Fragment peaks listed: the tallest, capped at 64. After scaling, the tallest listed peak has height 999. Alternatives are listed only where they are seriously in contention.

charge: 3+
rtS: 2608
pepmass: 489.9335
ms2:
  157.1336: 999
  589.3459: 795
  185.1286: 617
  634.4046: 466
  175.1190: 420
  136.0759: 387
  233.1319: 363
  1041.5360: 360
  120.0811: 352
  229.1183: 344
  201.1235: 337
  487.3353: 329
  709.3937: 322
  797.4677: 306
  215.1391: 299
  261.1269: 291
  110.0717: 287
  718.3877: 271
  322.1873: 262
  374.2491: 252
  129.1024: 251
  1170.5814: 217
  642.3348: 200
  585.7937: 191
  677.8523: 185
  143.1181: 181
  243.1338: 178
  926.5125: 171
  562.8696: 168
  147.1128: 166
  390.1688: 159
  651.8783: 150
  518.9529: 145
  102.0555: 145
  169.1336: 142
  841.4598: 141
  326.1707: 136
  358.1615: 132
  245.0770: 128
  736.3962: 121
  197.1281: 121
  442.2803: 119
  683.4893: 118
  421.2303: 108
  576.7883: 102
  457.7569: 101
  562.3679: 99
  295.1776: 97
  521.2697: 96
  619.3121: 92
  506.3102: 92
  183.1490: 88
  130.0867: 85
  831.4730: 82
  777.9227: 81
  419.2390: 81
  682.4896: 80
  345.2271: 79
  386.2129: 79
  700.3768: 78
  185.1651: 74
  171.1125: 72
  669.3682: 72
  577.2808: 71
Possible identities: {"IALEDEYFIARK": "99%"}
PTMs: none; Molecular formula: C68H106N16O20; Share of listed intensity explained: 49%; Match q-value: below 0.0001; Protein: Citrate synthase (gltA, Q0RUE9); Protein positions: 348-359; Taxon: Frankia alni
Labelled peaks: 147.1128 (y1 +K) | 374.2491 (y3 +AR) | 487.3353 (y4 +I) | 634.4046 (y5 +F) | 797.4677 (y6 +Y) | 926.5125 (y7 +E) | 1041.5360 (y8 +D) | 521.2697 (y8^2+) | 1170.5814 (y9 +E) | 585.7937 (y9^2+) | 642.3348 (y10^2+ +L) | 677.8523 (y11^2+ +A) | 185.1286 (b2 +IA) | 129.1024 (y1-H2O) | 130.0867 (y1-NH3) | 576.7883 (y9-H2O^2+) | 577.2808 (y9-NH3^2+) | 157.1336 (a2) | 215.1391 (int(LE-CO)) | 243.1338 (int(LE)) | 245.0770 (int(ED)) | 358.1615 (int(LED)) | 102.0555 (immonium E) | 120.0811 (immonium F) | 136.0759 (immonium Y)

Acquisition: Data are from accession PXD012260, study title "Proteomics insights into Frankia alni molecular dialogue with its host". The analysed material came from Frankia alni ACN14a. Sample details: strain: ACN14a. The enzyme used for digestion was trypsin. MS used: Q Exactive.